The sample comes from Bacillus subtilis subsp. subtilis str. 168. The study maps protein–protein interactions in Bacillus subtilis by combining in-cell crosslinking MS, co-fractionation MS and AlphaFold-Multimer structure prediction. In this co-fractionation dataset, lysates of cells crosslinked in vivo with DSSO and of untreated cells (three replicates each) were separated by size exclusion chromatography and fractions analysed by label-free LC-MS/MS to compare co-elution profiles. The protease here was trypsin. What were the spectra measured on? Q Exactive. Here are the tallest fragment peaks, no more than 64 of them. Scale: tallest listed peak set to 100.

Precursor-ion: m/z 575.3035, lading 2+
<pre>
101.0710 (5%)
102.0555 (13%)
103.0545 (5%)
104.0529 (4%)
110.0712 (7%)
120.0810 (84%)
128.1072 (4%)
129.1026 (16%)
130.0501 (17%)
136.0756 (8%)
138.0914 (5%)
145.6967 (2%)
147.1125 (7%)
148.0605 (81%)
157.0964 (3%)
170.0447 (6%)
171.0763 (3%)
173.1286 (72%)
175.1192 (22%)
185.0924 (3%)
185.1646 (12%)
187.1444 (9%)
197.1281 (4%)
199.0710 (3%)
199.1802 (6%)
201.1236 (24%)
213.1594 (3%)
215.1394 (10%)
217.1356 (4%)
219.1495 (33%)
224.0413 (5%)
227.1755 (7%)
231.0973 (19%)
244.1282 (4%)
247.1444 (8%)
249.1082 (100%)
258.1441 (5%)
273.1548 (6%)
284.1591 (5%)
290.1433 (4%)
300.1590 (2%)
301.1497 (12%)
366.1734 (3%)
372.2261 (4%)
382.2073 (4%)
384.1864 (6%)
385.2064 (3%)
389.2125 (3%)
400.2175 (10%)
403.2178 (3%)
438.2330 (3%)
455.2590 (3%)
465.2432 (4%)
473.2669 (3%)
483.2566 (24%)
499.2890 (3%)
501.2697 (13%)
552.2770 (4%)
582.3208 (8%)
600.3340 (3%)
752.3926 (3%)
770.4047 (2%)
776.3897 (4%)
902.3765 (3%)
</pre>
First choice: TVGSGVVSTITE
Conf.: 0.99
Alternatives: nothing close
Modified residues: none
Calculated mass: 1148.5925 Da
Mass error: -0.0 ppm
Explained intensity: 58%
Backbone bonds with an ion: 6 of 11
Protein: Elongation factor Tu (tuf, P33166)
Taxon: Bacillus subtilis
Matched peaks: 102.06 is imm. E, 129.10 is int. VG-CO, 130.05 is y1-H2O, 148.06 is y1, 157.10 is int. VG, 173.13 is a2, 187.14 is int. TI-CO, 197.13 is int. TI-H2O, 201.12 is b2, 215.14 is int. TI, 231.10 is y2-H2O, 244.13 is int. VGS, 249.11 is y2, 258.14 is b3, 301.15 is int. VGSG, 384.19 is b5-H2O, 403.22 is int. STIT, 483.26 is b6-H2O, 501.27 is b6, 582.32 is b7-H2O, 600.33 is b7, 770.40 is b9-H2O